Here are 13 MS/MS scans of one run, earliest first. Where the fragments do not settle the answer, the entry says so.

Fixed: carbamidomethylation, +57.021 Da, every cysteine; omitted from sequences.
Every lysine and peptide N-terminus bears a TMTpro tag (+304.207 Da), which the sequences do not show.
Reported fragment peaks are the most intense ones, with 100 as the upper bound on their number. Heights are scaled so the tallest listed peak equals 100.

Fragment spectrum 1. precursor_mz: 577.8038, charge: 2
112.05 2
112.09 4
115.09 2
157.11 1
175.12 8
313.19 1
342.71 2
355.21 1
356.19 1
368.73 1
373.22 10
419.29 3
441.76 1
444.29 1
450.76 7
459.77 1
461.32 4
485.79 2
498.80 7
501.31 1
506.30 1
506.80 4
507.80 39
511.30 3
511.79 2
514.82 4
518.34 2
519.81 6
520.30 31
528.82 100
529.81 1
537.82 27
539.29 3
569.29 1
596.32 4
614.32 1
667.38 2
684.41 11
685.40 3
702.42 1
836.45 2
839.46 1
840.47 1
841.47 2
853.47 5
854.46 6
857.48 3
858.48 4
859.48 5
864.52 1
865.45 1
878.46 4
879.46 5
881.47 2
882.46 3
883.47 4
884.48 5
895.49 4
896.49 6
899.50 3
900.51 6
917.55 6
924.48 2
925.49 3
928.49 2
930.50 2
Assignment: RGPS[Phospho]PTR
Est. probability: 95%
Peak assignments: 112.09: imm R-NH3; 157.11: y1-H2O; 175.12: y1; 342.71: b4-H3PO4++; 355.21: y3-H2O; 356.19: y3-NH3; 373.22: y3; 441.76: b6-H3PO4++; 461.32: b1; 501.31: b2-NH3; 518.34: b2; 528.82: precursor-H3PO4++; 539.29: y5-H3PO4; 569.29: precursor-NH3++; 596.32: y6-H3PO4; 684.41: b4-H3PO4

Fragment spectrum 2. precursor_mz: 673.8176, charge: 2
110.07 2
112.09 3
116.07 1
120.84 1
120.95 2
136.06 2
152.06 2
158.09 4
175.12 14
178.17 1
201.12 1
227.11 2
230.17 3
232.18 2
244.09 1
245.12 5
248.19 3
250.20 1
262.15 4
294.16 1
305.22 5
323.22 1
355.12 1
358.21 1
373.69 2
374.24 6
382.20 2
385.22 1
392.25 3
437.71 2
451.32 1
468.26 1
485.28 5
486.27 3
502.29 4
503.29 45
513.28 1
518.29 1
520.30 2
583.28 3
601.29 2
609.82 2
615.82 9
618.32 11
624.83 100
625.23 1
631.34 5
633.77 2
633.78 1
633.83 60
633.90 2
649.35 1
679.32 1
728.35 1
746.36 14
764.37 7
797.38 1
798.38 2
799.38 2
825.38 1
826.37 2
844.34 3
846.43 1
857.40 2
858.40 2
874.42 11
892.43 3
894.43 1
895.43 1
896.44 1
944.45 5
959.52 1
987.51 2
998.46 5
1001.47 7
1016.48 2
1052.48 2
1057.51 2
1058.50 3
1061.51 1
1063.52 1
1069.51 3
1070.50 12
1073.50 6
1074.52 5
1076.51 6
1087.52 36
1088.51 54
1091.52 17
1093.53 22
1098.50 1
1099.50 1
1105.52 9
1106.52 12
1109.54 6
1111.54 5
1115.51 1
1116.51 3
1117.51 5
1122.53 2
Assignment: S[Phospho]QEDQLSR
Est. probability: 99%
Peak assignments: 112.09: imm R-NH3; 158.09: y1-NH3; 175.12: y1; 245.12: y2-NH3; 262.15: y2; 305.22: whole tag; 358.21: y3-NH3; 485.28: y4-H2O; 486.27: y4-NH3; 502.29: b2-H3PO4; 503.29: y4; 601.29: y5-NH3; 618.32: y5; 624.83: precursor-H3PO4++; 631.34: b3-H3PO4; 746.36: b4-H3PO4; 844.34: b4; 857.40: y7-H2O; 858.40: y7-NH3; 874.42: b5-H3PO4; 987.51: b6-H3PO4

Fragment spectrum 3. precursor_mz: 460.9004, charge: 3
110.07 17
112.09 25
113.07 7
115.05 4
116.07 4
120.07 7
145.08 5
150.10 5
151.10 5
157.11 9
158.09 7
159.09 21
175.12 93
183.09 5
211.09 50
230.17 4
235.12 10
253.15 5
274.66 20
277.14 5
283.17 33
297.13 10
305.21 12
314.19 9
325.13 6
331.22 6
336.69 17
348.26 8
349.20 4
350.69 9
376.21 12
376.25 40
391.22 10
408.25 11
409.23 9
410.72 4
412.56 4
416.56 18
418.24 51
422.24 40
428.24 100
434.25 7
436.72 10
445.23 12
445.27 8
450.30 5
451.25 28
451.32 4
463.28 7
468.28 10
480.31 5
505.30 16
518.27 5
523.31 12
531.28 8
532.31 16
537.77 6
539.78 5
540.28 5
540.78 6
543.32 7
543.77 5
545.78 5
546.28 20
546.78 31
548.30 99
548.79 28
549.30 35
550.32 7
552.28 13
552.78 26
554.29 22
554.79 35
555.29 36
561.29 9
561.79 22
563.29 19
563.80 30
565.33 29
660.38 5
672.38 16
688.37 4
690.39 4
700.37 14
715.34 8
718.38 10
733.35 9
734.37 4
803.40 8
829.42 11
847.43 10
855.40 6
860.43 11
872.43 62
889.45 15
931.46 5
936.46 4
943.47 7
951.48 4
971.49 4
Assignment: ASS[Phospho]WPHRR
Est. probability: 95%
Peak assignments: 110.07: imm H; 112.09: imm R-NH3; 157.11: y1-H2O; 158.09: y1-NH3; 159.09: imm W; 175.12: y1; 274.66: y4-NH3++; 283.17: y4++; 305.21: whole tag; 314.19: y2-NH3; 331.22: y2; 348.26: a1; 376.21: y5++; 376.25: b1; 391.22: int(PHR); 410.72: y6-H3PO4++; 428.24: precursor-H3PO4+++; 445.27: b2-H2O; 451.25: y3-NH3; 463.28: b2; 468.28: y3; 532.31: b3-H3PO4; 548.30: y4-NH3; 565.33: y4; 718.38: b4-H3PO4

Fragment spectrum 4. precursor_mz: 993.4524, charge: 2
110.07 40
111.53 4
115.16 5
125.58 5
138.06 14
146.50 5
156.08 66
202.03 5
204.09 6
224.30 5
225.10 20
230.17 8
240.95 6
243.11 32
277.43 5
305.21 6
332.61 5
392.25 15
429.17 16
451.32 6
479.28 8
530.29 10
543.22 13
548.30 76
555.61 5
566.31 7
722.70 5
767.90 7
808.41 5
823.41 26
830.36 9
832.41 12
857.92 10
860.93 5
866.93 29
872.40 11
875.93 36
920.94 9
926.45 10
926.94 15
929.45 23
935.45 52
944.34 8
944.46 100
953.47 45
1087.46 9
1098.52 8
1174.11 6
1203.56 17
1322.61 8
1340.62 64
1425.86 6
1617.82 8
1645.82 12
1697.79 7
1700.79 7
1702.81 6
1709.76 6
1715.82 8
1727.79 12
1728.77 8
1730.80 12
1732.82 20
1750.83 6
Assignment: SSS[Phospho]PRGEASSLNGESH
Est. probability: 99%
Peak assignments: 110.07: imm H; 156.08: y1; 225.10: y2-H2O; 243.11: y2; 305.21: whole tag; 392.25: b1; 429.17: y4; 479.28: b2; 543.22: y5; 548.30: b3-H3PO4; 823.41: b14-H3PO4++; 830.36: y8; 866.93: b15-H3PO4++; 872.40: b14++; 944.46: precursor-H3PO4++; 1087.46: y11; 1322.61: y13-H2O; 1340.62: y13; 1645.82: b14-H3PO4

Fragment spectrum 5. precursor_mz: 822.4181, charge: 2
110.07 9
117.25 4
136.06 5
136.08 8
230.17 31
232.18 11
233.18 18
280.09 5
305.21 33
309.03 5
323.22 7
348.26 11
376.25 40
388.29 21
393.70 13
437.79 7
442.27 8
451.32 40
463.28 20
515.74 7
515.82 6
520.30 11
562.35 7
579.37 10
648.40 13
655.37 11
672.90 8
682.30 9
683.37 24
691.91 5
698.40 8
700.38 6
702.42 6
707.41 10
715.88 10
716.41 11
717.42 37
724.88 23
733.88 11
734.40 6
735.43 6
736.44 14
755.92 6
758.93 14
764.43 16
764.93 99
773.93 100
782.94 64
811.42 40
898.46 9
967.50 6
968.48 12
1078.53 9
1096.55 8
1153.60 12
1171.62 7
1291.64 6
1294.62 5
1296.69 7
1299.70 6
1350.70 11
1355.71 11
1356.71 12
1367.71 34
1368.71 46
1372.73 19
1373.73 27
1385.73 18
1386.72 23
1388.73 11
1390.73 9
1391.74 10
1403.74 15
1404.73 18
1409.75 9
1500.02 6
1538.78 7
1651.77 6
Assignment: ASGYQSS[Phospho]QK
Est. probability: 98%
Peak assignments: 136.08: imm Y; 305.21: whole tag; 348.26: a1; 376.25: b1; 451.32: y1; 463.28: b2; 520.30: b3; 562.35: y2-NH3; 579.37: y2; 648.40: y3-H3PO4; 655.37: a4; 683.37: b4; 735.43: y4-H3PO4; 811.42: b5; 898.46: b6

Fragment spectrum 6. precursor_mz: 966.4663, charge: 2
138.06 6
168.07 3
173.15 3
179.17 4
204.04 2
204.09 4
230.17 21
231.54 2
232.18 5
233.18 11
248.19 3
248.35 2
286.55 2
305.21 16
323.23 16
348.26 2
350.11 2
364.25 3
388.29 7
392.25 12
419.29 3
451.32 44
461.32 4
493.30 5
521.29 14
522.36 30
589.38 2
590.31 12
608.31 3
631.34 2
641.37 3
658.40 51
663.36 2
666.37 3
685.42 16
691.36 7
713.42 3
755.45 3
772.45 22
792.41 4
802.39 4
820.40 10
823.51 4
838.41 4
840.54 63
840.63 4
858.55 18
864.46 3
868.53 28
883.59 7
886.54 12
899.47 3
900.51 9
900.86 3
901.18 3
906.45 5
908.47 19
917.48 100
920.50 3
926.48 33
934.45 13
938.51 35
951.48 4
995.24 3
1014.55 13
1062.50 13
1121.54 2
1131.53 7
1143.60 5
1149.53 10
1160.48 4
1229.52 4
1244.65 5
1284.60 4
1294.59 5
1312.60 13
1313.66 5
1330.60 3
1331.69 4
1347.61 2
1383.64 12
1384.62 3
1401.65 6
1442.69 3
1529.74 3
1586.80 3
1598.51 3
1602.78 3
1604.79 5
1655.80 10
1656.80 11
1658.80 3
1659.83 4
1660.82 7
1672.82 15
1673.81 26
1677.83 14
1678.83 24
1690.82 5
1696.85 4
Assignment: SES[Phospho]TENQSYAK
Est. probability: 80%
Other contenders: SEST[Phospho]ENQSYAK, probability 20%
Positional isomers that this scan does not fully resolve.
Peak assignments under the best match: 305.21: whole tag; 364.25: a1; 392.25: b1; 451.32: y1; 493.30: a2; 521.29: b2; 522.36: y2; 590.31: b3-H3PO4; 685.42: y3; 691.36: b4-H3PO4; 772.45: y4; 820.40: b5-H3PO4; 900.51: y5; 917.48: precursor-H3PO4++; 934.45: b6-H3PO4; 1014.55: y6; 1062.50: b7-H3PO4; 1143.60: y7; 1149.53: b8-H3PO4; 1160.48: b7; 1244.65: y8; 1312.60: b9-H3PO4; 1313.66: y9-H3PO4; 1383.64: b10-H3PO4; 1442.69: y10-H3PO4

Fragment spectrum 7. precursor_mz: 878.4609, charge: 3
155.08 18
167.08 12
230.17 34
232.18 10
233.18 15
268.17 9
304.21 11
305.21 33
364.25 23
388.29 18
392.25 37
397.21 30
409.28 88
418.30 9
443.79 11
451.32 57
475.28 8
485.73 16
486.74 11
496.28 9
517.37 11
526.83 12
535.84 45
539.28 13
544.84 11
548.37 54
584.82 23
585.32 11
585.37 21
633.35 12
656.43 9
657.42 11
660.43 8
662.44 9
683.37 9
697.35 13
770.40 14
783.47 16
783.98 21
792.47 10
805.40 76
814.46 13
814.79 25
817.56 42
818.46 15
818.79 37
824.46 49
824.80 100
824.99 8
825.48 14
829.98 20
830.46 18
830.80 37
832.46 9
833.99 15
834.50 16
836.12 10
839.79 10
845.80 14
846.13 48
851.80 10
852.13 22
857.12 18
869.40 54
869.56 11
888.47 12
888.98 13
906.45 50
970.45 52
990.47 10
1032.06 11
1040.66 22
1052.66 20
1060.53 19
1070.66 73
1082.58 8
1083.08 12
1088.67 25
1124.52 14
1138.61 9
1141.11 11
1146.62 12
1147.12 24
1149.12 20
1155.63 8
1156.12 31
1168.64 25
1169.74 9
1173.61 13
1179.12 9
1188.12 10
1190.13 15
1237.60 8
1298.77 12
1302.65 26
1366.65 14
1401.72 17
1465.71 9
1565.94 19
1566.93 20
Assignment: SM[Oxidation]GTGDTPGLEVPSS[Phospho]PLRK
Est. probability: 90%
Peak assignments: 268.17: int(PGL); 304.21: y2++; 305.21: whole tag; 364.25: a1; 392.25: b1; 397.21: int(PGLE); 409.28: y4++; 443.79: y5-H3PO4++; 451.32: y1; 475.28: b2-CH4SO; 535.84: y7-H3PO4++; 539.28: b2; 584.82: y7++; 585.37: y8-H3PO4++; 633.35: b4-CH4SO; 697.35: b4; 783.47: y12-H3PO4++; 783.98: y12-H3PO4++ M+1; 805.40: b6-CH4SO; 817.56: y4; 832.46: y12++; 833.99: y13-H3PO4++; 834.50: y13-H3PO4++ M+1; 845.80: precursor-H3PO4+++; 857.12: precursor-CH4SO+++; 869.40: b6; 906.45: b7-CH4SO; 970.45: b7; 1060.53: b9-CH4SO; 1070.66: y7-H3PO4; 1124.52: b9; 1168.64: y7; 1169.74: y8-H3PO4; 1173.61: b10-CH4SO; 1237.60: b10; 1298.77: y9-H3PO4; 1302.65: b11-CH4SO; 1366.65: b11; 1401.72: b12-CH4SO; 1465.71: b12; 1565.94: y12-H3PO4; 1566.93: y12-H3PO4 M+1

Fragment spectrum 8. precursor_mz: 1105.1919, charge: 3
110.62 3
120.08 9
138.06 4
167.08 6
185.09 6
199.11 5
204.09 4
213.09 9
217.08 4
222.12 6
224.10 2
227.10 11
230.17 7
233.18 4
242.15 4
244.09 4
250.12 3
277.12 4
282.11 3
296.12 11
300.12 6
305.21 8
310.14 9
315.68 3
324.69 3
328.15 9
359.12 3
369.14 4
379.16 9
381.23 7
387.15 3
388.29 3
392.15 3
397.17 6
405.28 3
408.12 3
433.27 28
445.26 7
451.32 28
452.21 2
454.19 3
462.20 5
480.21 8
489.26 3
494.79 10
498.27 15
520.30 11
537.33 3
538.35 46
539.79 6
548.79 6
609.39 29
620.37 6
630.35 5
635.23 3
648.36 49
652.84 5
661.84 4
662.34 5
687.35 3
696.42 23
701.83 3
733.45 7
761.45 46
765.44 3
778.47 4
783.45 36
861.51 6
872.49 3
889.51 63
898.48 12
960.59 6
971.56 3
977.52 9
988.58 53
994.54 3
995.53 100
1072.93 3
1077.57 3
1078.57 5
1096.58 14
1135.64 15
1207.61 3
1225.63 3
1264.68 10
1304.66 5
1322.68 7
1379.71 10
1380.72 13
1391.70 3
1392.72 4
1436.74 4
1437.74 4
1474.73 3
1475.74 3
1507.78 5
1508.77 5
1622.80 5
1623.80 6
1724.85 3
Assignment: QSQIQVFEDGADTTS[Phospho]PETPDSSASK
Est. probability: 80%
Other contenders: QSQIQVFEDGADTT[Phospho]SPETPDSSASK, probability 5%; QSQIQVFEDGADT[Phospho]TSPETPDSSASK, probability 5%
Positional isomers that this scan does not fully resolve.
Peak assignments under the best match: 120.08: imm F; 185.09: int(PD-CO); 199.11: int(TP); 213.09: int(PD); 217.08: int(DT); 227.10: int(PE); 242.15: int(QI); 244.09: int(DGA); 277.12: int(FE); 282.11: int(PDS-H2O); 300.12: int(PDS); 305.21: whole tag; 310.14: int(PET-H2O); 328.15: int(PET); 359.12: int(DGAD); 387.15: int(PDSS); 392.15: int(FED); 405.28: a1; 433.27: b1; 451.32: y1; 489.26: y7-H2O++; 498.27: y7++; 520.30: b2; 538.35: y2; 539.79: y8-H2O++; 548.79: y8++; 609.39: y3; 620.37: a3; 630.35: b3-H2O; 648.36: b3; 652.84: y10-H2O++; 661.84: y10++; 662.34: y10++ M+1; 696.42: y4; 733.45: a4; 761.45: b4; 765.44: y5-H2O; 783.45: y5; 861.51: a5; 872.49: b5-NH3; 889.51: b5; 898.48: y6; 960.59: a6; 971.56: b6-NH3; 977.52: y7-H2O; 988.58: b6; 995.53: y7; 1078.57: y8-H2O; 1096.58: y8; 1135.64: b7; 1207.61: y9-H2O; 1225.63: y9; 1264.68: b8; 1304.66: y10-H2O; 1322.68: y10; 1379.71: b9; 1380.72: b9 M+1; 1391.70: y11-H3PO4; 1436.74: b10; 1437.74: b10 M+1; 1507.78: b11; 1508.77: b11 M+1; 1622.80: b12; 1623.80: b12 M+1

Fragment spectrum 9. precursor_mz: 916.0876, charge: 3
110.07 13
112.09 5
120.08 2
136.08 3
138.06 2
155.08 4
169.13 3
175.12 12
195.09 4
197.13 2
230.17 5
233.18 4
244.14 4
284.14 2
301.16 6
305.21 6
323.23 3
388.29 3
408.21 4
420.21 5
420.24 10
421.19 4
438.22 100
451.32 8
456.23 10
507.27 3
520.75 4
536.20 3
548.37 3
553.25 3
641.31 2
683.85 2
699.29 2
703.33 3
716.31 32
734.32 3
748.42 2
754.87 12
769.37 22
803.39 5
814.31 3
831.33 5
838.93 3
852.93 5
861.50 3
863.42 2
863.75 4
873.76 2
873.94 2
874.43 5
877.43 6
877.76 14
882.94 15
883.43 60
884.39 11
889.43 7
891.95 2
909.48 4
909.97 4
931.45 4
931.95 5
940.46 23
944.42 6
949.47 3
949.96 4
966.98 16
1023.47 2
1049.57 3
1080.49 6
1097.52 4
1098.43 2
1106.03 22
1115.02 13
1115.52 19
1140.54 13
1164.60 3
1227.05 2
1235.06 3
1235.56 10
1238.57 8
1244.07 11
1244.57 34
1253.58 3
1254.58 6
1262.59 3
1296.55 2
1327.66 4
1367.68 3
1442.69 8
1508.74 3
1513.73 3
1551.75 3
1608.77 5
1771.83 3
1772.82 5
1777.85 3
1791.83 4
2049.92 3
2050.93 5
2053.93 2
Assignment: DSFDDRGPSLNPVLDYDHGS[Phospho]R
Est. probability: 99%
Peak assignments: 110.07: imm H; 112.09: imm R-NH3; 120.08: imm F; 136.08: imm Y; 155.08: int(GP); 169.13: int(PV-CO); 175.12: y1; 195.09: int(HG); 197.13: int(PV); 244.14: y2-H3PO4; 301.16: y3-H3PO4; 305.21: whole tag; 420.24: b1; 438.22: y4-H3PO4; 507.27: b2; 520.75: b6++; 536.20: y4; 553.25: y5-H3PO4; 641.31: b9++; 703.33: int(PVLDYD); 716.31: y6-H3PO4; 754.87: b11++; 769.37: b4; 803.39: b12++; 852.93: b13++; 882.94: y16-H3PO4++; 883.43: precursor-H3PO4+++; 884.39: b5; 909.48: b14++; 940.46: y17-H3PO4++; 944.42: y8-H3PO4; 966.98: b15++; 1023.47: b6-NH3; 1080.49: b7-NH3; 1097.52: b7; 1106.03: b17++; 1115.02: y20-H3PO4++; 1115.52: y20-H3PO4++ M+1; 1140.54: y10-H3PO4; 1254.58: y11-H3PO4; 1367.68: y12-H3PO4; 1508.74: b11; 1551.75: y14-H3PO4; 1608.77: y15-H3PO4

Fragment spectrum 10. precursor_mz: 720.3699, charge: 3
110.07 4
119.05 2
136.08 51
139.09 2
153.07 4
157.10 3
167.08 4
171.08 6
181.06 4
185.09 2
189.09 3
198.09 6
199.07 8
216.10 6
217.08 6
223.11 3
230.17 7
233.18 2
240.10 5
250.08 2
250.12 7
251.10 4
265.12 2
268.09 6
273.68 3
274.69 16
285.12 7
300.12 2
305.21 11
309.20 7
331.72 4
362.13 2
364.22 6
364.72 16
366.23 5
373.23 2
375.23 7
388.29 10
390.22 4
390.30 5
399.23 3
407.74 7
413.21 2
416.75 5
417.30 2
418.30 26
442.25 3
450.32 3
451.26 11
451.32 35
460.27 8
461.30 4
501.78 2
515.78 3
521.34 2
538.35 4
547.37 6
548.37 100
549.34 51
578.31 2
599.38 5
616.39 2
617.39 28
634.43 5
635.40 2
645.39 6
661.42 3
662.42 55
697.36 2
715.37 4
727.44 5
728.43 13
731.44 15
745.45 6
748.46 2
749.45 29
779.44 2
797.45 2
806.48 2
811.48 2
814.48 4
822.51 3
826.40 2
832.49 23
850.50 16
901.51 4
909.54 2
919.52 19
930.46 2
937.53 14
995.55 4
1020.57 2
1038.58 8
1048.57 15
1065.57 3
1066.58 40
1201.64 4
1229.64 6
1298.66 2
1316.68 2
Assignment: LMLSTSEYSQS[Phospho]PK
Est. probability: 99%
Peak assignments: 136.08: imm Y; 171.08: int(ST-H2O); 189.09: int(ST); 198.09: int(SQ-H2O); 199.07: int(SE-H2O); 216.10: int(SQ); 217.08: int(SE); 223.11: int(YS-CO); 251.10: int(YS); 274.69: y2++; 305.21: whole tag; 309.20: y3-H3PO4++; 373.23: y4-H3PO4++; 390.30: a1; 413.21: y4-H2O++; 416.75: y5-H3PO4++; 418.30: b1; 451.32: y1; 521.34: a2; 548.37: y2; 549.34: b2; 617.39: y3-H3PO4; 634.43: a3; 662.42: b3; 697.36: y3-H2O; 715.37: y3; 731.44: b4-H2O; 745.45: y4-H3PO4; 749.45: b4; 822.51: a5; 826.40: y4-NH3; 832.49: b5-H2O; 850.50: b5; 909.54: a6; 919.52: b6-H2O; 930.46: y5; 937.53: b6; 995.55: y6-H3PO4; 1038.58: a7; 1048.57: b7-H2O; 1066.58: b7; 1201.64: a8; 1229.64: b8; 1298.66: b9-H2O; 1316.68: b9

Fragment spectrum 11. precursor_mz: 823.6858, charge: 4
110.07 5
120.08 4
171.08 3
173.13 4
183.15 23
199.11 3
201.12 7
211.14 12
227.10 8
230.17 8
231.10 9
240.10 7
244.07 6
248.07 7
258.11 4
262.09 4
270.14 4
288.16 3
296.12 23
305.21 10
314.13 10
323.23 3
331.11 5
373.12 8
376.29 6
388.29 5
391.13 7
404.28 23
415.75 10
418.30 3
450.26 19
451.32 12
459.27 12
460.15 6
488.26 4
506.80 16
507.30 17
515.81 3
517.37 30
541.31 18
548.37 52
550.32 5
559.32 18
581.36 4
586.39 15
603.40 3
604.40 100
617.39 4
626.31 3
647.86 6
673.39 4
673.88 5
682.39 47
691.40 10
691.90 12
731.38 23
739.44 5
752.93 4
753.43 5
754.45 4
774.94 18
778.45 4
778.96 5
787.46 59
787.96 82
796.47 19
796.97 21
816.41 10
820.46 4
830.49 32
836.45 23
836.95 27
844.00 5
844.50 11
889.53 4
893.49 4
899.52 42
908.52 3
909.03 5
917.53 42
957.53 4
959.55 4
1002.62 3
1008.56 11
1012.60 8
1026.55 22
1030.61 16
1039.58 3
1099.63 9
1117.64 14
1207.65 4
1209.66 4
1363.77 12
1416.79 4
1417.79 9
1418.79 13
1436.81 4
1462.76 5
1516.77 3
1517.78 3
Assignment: VLSPESLSCTEIPIPLNERHS[Phospho]PK
Est. probability: 99%
Peak assignments: 110.07: imm H; 173.13: int(LS-CO); 183.15: int(IP-CO); 199.11: int(PE-CO); 201.12: int(LS); 211.14: int(IP); 227.10: int(PE); 231.10: int(TE); 244.07: int(CT-H2O); 248.07: int(SC); 262.09: int(CT); 270.14: int(SLS-H2O); 288.16: int(SLS); 296.12: int(SPE-H2O); 305.21: whole tag; 314.13: int(SPE); 373.12: int(CTE-H2O); 376.29: a1; 391.13: int(CTE); 404.28: b1; 451.32: y1; 517.37: b2; 548.37: y2; 586.39: b3-H2O; 604.40: b3; 617.39: y3-H3PO4; 626.31: y7++; 682.39: y9-H3PO4++; 731.38: y9++; 754.45: y4-H3PO4; 787.46: y11-H3PO4++; 787.96: y11-H3PO4++ M+1; 830.49: b5; 836.45: y11++; 836.95: y11++ M+1; 844.00: y12-H3PO4++; 889.53: a6; 899.52: b6-H2O; 908.52: y13-H3PO4++; 909.03: y13-H3PO4++ M+1; 917.53: b6; 1002.62: a7; 1012.60: b7-H2O; 1030.61: b7; 1099.63: b8-H2O; 1117.64: b8; 1363.77: y9-H3PO4

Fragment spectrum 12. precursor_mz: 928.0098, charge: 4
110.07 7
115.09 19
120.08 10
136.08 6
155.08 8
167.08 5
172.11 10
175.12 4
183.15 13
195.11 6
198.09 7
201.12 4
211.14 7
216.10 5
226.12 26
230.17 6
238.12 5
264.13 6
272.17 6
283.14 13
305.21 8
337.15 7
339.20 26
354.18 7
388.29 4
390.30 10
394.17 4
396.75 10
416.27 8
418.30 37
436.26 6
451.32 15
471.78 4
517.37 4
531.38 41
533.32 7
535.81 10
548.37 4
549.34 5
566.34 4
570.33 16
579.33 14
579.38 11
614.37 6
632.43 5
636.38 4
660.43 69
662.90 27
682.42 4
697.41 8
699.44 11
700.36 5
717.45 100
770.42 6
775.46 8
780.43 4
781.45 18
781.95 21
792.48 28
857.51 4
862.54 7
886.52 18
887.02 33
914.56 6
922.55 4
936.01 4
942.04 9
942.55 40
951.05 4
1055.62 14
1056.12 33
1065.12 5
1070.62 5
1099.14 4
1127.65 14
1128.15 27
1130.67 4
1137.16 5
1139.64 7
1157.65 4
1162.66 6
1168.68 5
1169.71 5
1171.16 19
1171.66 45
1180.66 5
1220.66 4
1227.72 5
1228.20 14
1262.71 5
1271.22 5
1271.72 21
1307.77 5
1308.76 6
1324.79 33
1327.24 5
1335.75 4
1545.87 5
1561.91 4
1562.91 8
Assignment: ILEGPQQSLSGSPLQPIPAS[Phospho]PPPQIPPGLRPR
Est. probability: 99%
Peak assignments: 155.08: int(GP); 175.12: y1; 183.15: int(PL-CO); 195.11: int(PP); 198.09: int(QS-H2O); 201.12: int(SL); 211.14: int(PL); 216.10: int(QS); 226.12: int(PQ); 272.17: y2; 283.14: int(GPQ); 305.21: whole tag; 339.20: int(PLQ); 354.18: int(PQQ); 390.30: a1; 396.75: y7++; 418.30: b1; 436.26: int(PLQP); 531.38: b2; 549.34: int(PLQPI); 614.37: y11++; 632.43: a3; 660.43: b3; 662.90: y12++; 697.41: y13-H3PO4++; 699.44: b4-H2O; 717.45: b4; 775.46: y7-NH3; 781.45: y15-H3PO4++; 781.95: y15-H3PO4++ M+1; 792.48: y7; 886.52: y17-H3PO4++; 887.02: y17-H3PO4++ M+1; 914.56: a6; 942.55: b6; 1055.62: y20-H3PO4++; 1056.12: y20-H3PO4++ M+1; 1070.62: b7; 1099.14: y21-H3PO4++; 1127.65: y22-H3PO4++; 1128.15: y22-H3PO4++ M+1; 1139.64: b8-H2O; 1157.65: b8; 1171.16: y23-H3PO4++; 1171.66: y23-H3PO4++ M+1; 1271.22: y25-H3PO4++; 1307.77: y12-NH3; 1324.79: y12; 1561.91: y15-H3PO4

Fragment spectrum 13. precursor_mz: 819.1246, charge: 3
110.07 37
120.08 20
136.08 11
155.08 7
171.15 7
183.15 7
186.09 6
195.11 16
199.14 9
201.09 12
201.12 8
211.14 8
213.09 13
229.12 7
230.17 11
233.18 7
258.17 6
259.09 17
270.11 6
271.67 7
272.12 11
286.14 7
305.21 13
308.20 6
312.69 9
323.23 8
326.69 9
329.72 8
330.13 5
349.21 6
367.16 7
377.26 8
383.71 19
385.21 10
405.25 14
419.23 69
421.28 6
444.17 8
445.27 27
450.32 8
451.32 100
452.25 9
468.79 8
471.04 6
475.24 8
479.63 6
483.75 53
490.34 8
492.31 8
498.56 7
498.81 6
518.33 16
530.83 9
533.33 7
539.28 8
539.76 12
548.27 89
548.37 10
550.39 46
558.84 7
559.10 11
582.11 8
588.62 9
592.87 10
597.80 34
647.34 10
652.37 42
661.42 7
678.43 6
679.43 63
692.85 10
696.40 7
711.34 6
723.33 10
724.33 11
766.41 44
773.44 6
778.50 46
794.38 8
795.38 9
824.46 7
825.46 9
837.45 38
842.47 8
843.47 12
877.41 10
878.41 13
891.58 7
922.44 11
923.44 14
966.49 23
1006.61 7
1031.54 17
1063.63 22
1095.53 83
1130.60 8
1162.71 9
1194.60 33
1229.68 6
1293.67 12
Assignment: M[Oxidation]SINAEEVVVGDLVEVK
Est. probability: 99%
Peak assignments: 272.12: int(VGD); 286.14: int(GDL); 305.21: whole tag; 330.13: int(AEE); 385.21: int(VGDL); 444.17: int(NAEE); 451.32: y1; 452.25: b1; 539.28: b2; 550.39: y2; 652.37: b3; 661.42: y3-H2O; 679.43: y3; 766.41: b4; 773.44: b5-CH4SO; 778.50: y4; 837.45: b5; 891.58: y5; 966.49: b6; 1006.61: y6; 1063.63: y7; 1095.53: b7; 1130.60: b8-CH4SO; 1162.71: y8; 1194.60: b8; 1293.67: b9

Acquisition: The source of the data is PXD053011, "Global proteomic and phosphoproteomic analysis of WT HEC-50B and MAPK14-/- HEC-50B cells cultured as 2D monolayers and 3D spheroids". The sample was obtained from Homo sapiens. Experimental condition: strain: HEC-50B; material: cells; time: 12 days culture; extract: phosphopeptides (Fe-NTA enrichment); mixed conditions: wild type and MAPK14 knockout, 2D monolayer and 3D spheroid; fraction: 2. The protein sample was treated with trypsin for digestion. Instrument: Orbitrap Exploris 480, HCD.